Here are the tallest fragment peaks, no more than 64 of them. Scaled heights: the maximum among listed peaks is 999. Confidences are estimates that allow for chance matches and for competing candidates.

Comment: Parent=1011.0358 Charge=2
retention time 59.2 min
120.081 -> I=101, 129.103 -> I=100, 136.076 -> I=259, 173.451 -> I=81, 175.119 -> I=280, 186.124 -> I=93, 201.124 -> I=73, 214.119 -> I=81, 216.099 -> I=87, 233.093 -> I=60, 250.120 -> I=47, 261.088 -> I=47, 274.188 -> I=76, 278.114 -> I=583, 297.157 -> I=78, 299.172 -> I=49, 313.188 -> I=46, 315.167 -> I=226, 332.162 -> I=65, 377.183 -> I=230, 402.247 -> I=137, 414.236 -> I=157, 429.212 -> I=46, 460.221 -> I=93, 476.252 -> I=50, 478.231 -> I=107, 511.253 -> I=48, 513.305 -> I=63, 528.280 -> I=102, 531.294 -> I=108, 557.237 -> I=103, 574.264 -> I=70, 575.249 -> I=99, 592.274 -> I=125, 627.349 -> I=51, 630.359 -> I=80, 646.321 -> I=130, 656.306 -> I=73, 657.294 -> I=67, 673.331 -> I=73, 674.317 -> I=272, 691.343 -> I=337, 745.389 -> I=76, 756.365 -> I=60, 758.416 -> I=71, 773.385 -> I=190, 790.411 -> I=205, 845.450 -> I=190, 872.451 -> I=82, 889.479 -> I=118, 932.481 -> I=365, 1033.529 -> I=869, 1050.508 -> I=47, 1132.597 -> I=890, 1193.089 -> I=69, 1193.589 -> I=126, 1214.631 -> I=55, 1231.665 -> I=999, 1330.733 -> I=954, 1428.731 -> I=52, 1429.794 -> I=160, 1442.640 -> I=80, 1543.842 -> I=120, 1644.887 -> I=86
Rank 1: YNVTNVVVVTSSQVEQVR
Probability correct: 0.99
Chemical formula: C87H145N25O30
Mass error: -0.9 ppm
Explained intensity: 85%
Precursor neutral mass: 2020.057 Da
Peak labels: 175.12 -> y1, 274.19 -> y2, 402.25 -> y3, 531.29 -> y4, 630.36 -> y5, 758.42 -> y6, 845.45 -> y7, 932.48 -> y8, 1033.53 -> y9, 1132.60 -> y10, 1231.67 -> y11, 1330.73 -> y12, 1429.79 -> y13, 1543.84 -> y14, 1644.89 -> y15, 278.11 -> b2, 377.18 -> b3, 478.23 -> b4, 592.27 -> b5, 691.34 -> b6, 790.41 -> b7, 889.48 -> b8, 1214.63 -> y11-NH3, 261.09 -> b2-NH3, 460.22 -> b4-H2O, 574.26 -> b5-H2O, 575.25 -> b5-NH3, 673.33 -> b6-H2O, 674.32 -> b6-NH3, 773.39 -> b7-NH3, 872.45 -> b8-NH3, 250.12 -> a2, 186.12 -> int NV-CO, 201.12 -> int VT, 214.12 -> int NV, 216.10 -> int TN, 297.16 -> int NVT-H2O, 313.19 -> int NVV, 315.17 -> int NVT, 414.24 -> int VTNV, 429.21 -> int NVTN, 136.08 -> imm. Y

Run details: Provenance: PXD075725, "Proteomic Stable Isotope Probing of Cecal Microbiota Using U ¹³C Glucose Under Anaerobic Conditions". The sample: organism: mouse cecal microbiota; treatment: 100% U-13C glucose labelling; medium: deoxygenated M9 medium with 0.3 g/L sodium thioglycolate; setting: anaerobic incubation. Peptides were produced with trypsin as the protease. Mass spectrometer: Orbitrap Fusion Lumos. Fragmentation method: HCD.